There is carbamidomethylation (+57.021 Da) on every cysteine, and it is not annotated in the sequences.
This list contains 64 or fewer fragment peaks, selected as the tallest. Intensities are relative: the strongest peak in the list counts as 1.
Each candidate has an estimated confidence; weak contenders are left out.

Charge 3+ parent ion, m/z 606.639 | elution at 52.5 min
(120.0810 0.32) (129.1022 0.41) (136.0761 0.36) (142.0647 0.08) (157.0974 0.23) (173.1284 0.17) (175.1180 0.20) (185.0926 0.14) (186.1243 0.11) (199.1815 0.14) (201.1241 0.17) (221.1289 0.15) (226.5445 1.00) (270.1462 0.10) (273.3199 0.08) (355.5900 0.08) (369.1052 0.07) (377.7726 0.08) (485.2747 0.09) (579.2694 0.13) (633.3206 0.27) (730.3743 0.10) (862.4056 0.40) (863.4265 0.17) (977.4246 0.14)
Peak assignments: y1 (175.1180), y5 (579.2694), y7 (862.4056), y8 (977.4246), y13^2 (730.3743), b2 (185.0926), a2 (157.0974)
Possible sequences:
1) SPSSLAGKIDPWSTESR, 90%
PTMs: none | Formula: C78H124N22O28 | Calculated mass: 1816.8955 Da | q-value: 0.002 | Source protein: TLC domain-containing protein (FOMPIDRAFT_1058579, S8FRB3) | Stretches of unproven order: S1-P2, L5-I9, P11-W12, S13-S16

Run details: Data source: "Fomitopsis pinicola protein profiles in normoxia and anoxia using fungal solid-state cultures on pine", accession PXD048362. Organism of origin: Fomitopsis pinicola. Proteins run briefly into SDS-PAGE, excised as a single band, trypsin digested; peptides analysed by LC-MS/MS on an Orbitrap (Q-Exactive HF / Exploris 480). The peptides result from digestion with trypsin. These spectra were measured on Orbitrap Exploris 480.